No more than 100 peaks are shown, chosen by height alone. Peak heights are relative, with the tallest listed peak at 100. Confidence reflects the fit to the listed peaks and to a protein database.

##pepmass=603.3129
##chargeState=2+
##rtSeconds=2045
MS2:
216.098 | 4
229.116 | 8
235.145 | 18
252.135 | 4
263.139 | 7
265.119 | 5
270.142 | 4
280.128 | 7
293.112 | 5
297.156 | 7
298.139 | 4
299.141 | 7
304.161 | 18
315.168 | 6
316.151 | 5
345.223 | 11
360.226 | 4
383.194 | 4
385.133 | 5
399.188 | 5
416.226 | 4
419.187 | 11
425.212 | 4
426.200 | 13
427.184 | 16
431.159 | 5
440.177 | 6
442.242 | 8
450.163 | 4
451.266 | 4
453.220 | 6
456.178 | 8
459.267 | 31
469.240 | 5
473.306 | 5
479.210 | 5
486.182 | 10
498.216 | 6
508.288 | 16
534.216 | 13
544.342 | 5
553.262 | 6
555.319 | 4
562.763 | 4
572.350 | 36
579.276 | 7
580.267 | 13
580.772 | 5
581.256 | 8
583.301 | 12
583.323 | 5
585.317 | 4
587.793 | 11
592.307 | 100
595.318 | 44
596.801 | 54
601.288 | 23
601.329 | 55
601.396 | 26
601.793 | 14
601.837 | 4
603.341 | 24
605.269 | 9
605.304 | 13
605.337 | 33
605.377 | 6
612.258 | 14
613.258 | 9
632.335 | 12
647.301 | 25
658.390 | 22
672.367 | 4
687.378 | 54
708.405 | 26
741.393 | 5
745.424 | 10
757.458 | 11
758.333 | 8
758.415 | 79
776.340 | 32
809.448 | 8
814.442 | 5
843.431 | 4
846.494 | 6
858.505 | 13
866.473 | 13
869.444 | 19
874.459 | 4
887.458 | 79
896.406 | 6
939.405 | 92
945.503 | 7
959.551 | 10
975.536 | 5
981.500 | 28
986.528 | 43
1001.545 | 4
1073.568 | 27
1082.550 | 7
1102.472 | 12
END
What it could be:
- MDTTVNALAAAK (fairly confident)
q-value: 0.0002
Measured neutral mass: 1204.611 Da
Peak identities: 360.23 y4; 431.16 b4-H2O; 473.31 y5; 544.34 y6; 658.39 y7; 757.46 y8; 858.51 y9; 959.55 y10

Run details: In terms of species, the sample is from Arabidopsis thaliana. Protease: trypsin. Note that the instrument was maXis.